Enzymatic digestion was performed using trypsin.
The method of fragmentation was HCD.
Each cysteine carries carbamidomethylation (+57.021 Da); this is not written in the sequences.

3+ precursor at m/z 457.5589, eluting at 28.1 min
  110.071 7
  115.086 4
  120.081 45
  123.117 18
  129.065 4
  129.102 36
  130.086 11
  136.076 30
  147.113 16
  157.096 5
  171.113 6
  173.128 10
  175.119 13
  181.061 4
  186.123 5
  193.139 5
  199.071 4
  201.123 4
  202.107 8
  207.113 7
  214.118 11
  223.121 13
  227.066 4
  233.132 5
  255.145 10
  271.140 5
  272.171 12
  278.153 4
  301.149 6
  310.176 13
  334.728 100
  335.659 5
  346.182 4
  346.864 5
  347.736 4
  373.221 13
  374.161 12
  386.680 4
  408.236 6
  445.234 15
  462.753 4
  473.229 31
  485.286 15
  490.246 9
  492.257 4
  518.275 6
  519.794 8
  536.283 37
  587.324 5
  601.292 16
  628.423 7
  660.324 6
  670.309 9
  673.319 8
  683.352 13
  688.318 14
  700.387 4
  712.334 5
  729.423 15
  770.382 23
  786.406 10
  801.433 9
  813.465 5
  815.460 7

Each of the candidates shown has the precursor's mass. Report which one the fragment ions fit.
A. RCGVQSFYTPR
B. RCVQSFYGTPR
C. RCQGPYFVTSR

Chosen: A (RCGVQSFYTPR).

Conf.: 99%
Explained peaks: [(175.119, "y1"), (272.171, "y2"), (373.221, "y3"), (536.283, "y4"), (683.352, "y5"), (770.382, "y6"), (374.161, "b3"), (473.229, "b4"), (601.292, "b5"), (301.149, "b5^2+"), (688.318, "b6"), (255.145, "y2-NH3"), (518.275, "y4-H2O"), (670.309, "b6-H2O"), (335.659, "b6-H2O^2+"), (445.234, "a4"), (660.324, "a6"), (120.081, "F immonium"), (136.076, "Y immonium")]